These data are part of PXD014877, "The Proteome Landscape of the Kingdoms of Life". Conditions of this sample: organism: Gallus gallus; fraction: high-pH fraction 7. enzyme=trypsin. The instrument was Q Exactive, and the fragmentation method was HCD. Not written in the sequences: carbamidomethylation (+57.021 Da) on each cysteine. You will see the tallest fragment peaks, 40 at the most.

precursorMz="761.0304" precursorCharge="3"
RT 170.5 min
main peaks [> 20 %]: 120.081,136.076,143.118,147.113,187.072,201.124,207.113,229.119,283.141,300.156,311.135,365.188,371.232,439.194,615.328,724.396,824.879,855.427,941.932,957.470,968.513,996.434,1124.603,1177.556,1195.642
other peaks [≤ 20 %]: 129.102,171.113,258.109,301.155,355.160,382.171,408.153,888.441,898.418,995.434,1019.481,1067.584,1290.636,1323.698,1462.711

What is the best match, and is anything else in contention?
IDAVSFGEGDIGTMCLHLSMK, very high, 99%

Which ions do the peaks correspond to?
immonium F 120.081; y1-H2O+ 129.102; int. AV-CO 143.118; y1+ 147.113; int. AV 171.113; int. DA 187.072; a2+ 201.124; b2+ 229.119; b3+ 300.156; y3+ 365.188; y5+ 615.328; y15++ 824.879; y7+ 888.441; y16++ 898.418; y17++ 941.932; y8+ 1019.481; y10+ 1177.556; y11+ 1290.636; y13+ 1462.711

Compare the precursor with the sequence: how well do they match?
The calculated m/z comes out at 761.0269, for an error of +4.6 ppm.